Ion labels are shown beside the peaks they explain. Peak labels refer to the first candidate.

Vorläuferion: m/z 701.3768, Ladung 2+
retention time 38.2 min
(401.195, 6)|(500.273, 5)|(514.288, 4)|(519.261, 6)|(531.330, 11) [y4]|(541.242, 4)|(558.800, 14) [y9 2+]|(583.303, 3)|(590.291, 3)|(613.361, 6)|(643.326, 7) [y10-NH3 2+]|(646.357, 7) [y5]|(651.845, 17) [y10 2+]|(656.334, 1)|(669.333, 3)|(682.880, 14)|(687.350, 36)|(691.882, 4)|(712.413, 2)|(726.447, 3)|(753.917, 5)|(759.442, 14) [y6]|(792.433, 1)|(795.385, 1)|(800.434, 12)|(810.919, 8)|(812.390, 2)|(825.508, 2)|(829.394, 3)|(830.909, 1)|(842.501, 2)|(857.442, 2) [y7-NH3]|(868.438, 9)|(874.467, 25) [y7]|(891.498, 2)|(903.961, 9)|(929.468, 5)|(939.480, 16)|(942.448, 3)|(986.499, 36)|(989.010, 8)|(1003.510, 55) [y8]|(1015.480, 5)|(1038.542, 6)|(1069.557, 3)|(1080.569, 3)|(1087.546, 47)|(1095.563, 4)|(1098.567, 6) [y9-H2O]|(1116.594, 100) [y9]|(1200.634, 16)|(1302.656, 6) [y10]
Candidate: VWLEDLDKDLR
Confidence in the match: secure
Other contenders: none close
PTMs: none
Chemical formula: C63H100N16O20
Calculated mass: 1400.7300 Da
Precursor error: +6.5 ppm
Explained intensity: 46%
Bond coverage: 7 of 10
Measured neutral mass: 1400.739 Da

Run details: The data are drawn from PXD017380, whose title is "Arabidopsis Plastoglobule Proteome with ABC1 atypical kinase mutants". The sample derives from Arabidopsis thaliana. Conditions of this sample: strain: Col-0; time: 2.5 weeks growth; medium: soil, 16 hour photoperiod. Digested with trypsin. Tandem mass spectra were obtained on Q Exactive.